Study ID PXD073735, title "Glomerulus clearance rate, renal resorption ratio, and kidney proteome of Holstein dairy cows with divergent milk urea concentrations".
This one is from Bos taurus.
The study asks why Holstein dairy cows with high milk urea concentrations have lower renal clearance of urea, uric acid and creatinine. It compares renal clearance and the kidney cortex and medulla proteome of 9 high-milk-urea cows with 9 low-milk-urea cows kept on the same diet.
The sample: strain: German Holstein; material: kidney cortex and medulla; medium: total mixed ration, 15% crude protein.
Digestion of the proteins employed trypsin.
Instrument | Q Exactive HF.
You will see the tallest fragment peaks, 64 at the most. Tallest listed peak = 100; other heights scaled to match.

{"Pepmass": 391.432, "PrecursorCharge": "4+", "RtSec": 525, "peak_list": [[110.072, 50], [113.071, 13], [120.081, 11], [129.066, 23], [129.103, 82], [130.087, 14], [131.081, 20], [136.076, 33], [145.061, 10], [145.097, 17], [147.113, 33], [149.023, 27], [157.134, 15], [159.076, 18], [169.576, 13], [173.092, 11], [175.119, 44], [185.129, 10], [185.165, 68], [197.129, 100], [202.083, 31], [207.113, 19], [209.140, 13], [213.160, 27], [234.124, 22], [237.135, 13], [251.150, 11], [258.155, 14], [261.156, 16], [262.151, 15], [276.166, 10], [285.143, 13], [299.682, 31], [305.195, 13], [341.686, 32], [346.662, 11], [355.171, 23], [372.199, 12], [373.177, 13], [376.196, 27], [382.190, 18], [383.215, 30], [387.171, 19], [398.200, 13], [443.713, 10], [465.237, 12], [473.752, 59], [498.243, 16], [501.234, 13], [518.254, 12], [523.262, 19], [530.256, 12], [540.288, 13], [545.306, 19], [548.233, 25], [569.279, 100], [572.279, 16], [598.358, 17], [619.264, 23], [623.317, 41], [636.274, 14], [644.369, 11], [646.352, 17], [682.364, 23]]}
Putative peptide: KTANDM(ox)IHAENM(ox)R
How sure: 0.90
Next best: none
PTMs: oxidation on M6 and oxidation on M12; Backbone bonds with an ion: 5 of 12; Organism: Bos taurus; Measured neutral mass: 1561.699 Da
Peaks accounted for: 175.12 = y1; 636.27 = y5; 387.17 = y6++; 443.71 = y7++; 530.26 = b5; 258.16 = y2-CH4SO; 372.20 = y3-CH4SO; 572.28 = y5-CH4SO; 355.17 = y6-CH4SO++; 398.20 = b4-NH3; 110.07 = imm. H